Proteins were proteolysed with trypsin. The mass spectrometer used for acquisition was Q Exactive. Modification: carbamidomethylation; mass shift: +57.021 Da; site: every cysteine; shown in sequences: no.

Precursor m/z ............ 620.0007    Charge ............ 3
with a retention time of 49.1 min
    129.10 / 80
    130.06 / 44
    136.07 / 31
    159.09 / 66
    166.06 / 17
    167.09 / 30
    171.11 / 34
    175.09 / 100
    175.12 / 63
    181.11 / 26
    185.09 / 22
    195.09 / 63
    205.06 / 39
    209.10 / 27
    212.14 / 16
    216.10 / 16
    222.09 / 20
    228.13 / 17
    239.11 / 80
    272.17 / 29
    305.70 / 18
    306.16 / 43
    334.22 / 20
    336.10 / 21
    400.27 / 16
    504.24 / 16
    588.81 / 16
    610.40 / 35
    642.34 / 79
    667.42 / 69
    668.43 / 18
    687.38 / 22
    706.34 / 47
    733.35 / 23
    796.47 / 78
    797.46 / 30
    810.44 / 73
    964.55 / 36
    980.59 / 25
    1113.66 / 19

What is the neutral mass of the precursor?
The calculation (m/z − 1.00728) × 3 returns 1856.980 Da.

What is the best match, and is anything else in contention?
THPPTGWTAIEGPLKPR [0.99]

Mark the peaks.
ion	m/z
y(1)	175.12
y(2)	272.17
y(3)	400.27
y(5)	610.40
y(5)²⁺	305.70
y(6)	667.42
y(6)²⁺	334.22
y(7)	796.47
y(9)	980.59
y(15)²⁺	810.44
b(2)	239.11
W immonium	159.09

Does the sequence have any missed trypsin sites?
Count: 0.

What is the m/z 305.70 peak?
m/z 305.70: y(5)²⁺, the last 5 residues (PLKPR), charge 2+.

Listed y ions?
y1, y2, y3, y5, y6, y7, y9 and y15.